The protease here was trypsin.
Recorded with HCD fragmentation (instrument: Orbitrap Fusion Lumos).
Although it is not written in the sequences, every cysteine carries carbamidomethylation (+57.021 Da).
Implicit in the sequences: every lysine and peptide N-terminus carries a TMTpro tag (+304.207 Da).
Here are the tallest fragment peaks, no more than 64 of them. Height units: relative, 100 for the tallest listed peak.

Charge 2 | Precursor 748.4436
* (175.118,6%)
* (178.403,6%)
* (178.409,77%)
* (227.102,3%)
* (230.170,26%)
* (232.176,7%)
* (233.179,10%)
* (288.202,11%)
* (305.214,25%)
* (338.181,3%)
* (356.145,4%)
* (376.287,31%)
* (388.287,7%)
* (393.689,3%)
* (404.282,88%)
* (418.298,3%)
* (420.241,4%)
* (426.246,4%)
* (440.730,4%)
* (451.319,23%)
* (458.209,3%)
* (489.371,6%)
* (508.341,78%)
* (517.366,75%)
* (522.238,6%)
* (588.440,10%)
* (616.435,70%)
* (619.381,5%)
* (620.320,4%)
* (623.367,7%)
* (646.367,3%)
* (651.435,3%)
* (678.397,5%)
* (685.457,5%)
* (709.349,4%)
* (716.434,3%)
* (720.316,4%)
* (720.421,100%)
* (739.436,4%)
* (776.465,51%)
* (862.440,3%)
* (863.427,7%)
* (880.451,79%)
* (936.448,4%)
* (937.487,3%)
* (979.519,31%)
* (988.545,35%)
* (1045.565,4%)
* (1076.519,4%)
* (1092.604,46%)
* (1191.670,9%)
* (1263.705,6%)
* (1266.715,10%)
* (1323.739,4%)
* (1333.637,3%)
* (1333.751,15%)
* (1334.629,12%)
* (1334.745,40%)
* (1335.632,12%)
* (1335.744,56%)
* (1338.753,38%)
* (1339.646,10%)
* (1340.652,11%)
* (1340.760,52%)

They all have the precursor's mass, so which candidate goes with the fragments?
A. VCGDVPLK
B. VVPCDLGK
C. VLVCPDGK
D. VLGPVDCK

VLVCPDGK (C). Matched b and y ions by option: 4 for A, 6 for B, 14 for C and 6 for D.

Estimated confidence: 0.99
Annotation:
- cleaved tag, 305.21
- a1, 376.29
- b1, 404.28
- y5++, 440.73
- y1, 451.32
- a2, 489.37
- y2, 508.34
- b2, 517.37
- a3, 588.44
- b3, 616.44
- y3, 623.37
- y4, 720.42
- precursor-H2O++, 739.44
- b4, 776.47
- y5-H2O, 862.44
- y5-NH3, 863.43
- y5, 880.45
- y6, 979.52
- b6, 988.55
- b7, 1045.57
- y7, 1092.60